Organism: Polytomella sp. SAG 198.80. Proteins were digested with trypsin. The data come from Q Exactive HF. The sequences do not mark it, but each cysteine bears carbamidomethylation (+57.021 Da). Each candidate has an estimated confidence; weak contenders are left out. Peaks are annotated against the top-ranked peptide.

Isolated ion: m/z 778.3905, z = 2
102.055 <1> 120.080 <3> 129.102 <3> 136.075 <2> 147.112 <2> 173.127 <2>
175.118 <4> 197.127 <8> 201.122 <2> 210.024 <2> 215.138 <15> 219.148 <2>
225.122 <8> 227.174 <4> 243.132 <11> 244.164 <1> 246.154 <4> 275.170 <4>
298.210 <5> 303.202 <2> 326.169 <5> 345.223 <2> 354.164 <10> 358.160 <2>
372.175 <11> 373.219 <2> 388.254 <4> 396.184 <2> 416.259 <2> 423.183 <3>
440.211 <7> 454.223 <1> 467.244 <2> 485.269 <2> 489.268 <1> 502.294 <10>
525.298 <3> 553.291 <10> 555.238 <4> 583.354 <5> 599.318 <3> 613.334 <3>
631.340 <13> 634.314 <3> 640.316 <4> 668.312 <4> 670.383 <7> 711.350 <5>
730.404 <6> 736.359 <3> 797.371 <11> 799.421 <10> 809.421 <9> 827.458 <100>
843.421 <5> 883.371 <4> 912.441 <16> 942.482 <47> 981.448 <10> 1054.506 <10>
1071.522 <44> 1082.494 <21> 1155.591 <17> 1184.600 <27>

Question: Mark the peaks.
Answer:
147.11	y1 +K
275.17	y3 +GA
388.25	y4 +I
502.29	y5 +N
631.34	y6 +E
730.40	y7 +V
827.46	y8 +P
942.48	y9 +D
1071.52	y10 +E
1184.60	y11 +L
243.13	b2 +EI
372.18	b3 +E
129.10	y1-H2O
201.12	y2-NH3
485.27	y5-NH3
613.33	y6-H2O
225.12	b2-H2O
354.16	b3-H2O
467.24	b4-H2O
102.06	a1
215.14	a2
197.13	PV internal
326.17	PVE internal
358.16	LED internal
440.21	PVEN internal
553.29	PVENI internal

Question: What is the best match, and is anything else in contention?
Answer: EIELEDPVENIGAK (very high, 99%)

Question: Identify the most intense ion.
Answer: It is y8 at m/z 827.458: the last 8 residues (PVENIGAK), charge 1+.

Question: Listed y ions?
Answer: y1, y3, y4, y5, y6, y7, y8, y9, y10 and y11.

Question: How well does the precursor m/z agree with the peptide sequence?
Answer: By calculation the m/z is 778.3961, which means an error of -7.2 ppm.

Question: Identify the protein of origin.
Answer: Uncharacterized protein (PPAR00522_LOCUS17685, A0A7S0VJG3, Polytomella parva), residues 94 to 107.